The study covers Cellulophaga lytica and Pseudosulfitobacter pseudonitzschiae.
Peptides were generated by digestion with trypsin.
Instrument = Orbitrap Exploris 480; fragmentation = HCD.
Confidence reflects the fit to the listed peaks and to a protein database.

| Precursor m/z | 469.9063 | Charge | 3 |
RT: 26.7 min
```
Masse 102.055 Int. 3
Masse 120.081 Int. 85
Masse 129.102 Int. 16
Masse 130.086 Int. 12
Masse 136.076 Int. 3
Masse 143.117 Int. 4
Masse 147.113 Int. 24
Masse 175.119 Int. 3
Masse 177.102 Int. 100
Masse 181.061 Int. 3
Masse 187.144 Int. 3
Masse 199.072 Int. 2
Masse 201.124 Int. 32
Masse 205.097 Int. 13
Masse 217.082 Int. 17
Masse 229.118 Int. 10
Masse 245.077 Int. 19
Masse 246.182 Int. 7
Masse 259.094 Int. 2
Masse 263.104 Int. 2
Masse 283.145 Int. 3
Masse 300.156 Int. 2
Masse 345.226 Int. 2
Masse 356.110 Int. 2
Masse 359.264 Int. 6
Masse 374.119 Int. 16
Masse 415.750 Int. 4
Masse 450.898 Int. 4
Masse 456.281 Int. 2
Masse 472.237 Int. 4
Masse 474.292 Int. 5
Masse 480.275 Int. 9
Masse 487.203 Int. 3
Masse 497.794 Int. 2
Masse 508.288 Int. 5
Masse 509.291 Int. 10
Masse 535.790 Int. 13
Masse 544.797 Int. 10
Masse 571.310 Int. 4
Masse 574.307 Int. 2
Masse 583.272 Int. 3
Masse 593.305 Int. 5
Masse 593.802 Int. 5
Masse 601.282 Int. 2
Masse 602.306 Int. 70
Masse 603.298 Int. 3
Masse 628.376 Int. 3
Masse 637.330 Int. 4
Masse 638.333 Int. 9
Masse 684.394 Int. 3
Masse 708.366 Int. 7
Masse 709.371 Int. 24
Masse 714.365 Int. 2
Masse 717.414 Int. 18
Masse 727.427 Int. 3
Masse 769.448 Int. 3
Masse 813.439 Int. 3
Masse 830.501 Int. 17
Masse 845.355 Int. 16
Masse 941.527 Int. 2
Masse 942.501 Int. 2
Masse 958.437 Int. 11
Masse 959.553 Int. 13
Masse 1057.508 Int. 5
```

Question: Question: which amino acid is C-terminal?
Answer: Lysine (K)

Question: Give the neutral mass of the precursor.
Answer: A neutral mass of 1406.697 Da follows from (m/z − 1.00728) × 3.

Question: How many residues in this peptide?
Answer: 12 residues.

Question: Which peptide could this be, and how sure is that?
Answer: GFDEELDKDIVK
How sure: 0.99

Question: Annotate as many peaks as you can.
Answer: 102.06 is E immonium; 120.08 is F immonium; 129.10 is y1-H2O; 130.09 is y1-NH3; 147.11 is y1; 177.10 is a2; 205.10 is b2; 217.08 is internal DE-CO; 245.08 is internal DE; 246.18 is y2; 259.09 is internal EE; 263.10 is internal FD; 356.11 is internal DEE-H2O; 359.26 is y3; 374.12 is internal DEE; 415.75 is y7++; 450.90 is y11+++; 456.28 is y4-H2O; 472.24 is internal LDKD; 474.29 is y4; 480.28 is y8++; 487.20 is internal DEEL; 535.79 is y9-H2O++; 544.80 is y9++; 593.31 is y10-H2O++; 593.80 is y10-H2O++ 13C; 602.31 is y10++; 717.41 is y6; 830.50 is y7; 941.53 is y8-H2O
Apparently also in the isolation window: DLAEYGIR/2 at m/z 468.74, with 175.12 is y1; 229.12 is b2; 300.16 is b3; 345.23 is y3; 508.29 is y4; 637.33 is y5; 708.37 is y6